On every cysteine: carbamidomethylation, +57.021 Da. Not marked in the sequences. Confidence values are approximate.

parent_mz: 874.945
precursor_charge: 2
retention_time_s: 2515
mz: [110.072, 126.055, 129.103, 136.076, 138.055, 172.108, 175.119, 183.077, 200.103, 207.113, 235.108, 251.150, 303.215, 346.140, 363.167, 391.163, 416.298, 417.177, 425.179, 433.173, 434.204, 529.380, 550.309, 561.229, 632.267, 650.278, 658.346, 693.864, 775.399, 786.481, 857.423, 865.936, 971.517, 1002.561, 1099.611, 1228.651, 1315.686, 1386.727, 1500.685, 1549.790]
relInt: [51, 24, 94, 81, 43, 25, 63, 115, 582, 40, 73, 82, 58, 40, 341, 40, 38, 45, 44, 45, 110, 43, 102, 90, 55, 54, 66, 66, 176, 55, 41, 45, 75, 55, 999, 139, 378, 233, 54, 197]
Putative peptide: AQYASEPSEQELLRK, probability 0.99
Modifications: none | Chemical formula: C75H121N21O27 | Theoretical neutral mass: 1747.8741 Da | Share of listed intensity explained: 87% | Backbone bonds with an ion: 10 of 14 | Residues the ladder does not order: A1-Q2, S8-E9, Q10-E11, R14-K15
Assignments:
129.10: y1-H2O
136.08: imm(Y)
172.11: a2
183.08: b2-NH3
200.10: b2
207.11: internal YA-CO
235.11: internal YA
303.22: y2
346.14: b3-NH3
363.17: b3
416.30: y3
417.18: b4-NH3
434.20: b4
529.38: y4
550.31: y9(2+)
632.27: b6-H2O
650.28: b6
658.35: y11(2+)
693.86: y12(2+)
775.40: y13(2+)
786.48: y6
865.94: precursor-H2O(2+)
1002.56: y8
1099.61: y9
1228.65: y10
1315.69: y11
1386.73: y12
1549.79: y13

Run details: Biological source: Homo sapiens. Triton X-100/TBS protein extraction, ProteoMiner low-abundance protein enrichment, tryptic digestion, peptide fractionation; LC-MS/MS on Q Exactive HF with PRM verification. Sample details: material: bladder tissue; method: LC-MS/MS, Q Exactive HF. The method of fragmentation was HCD.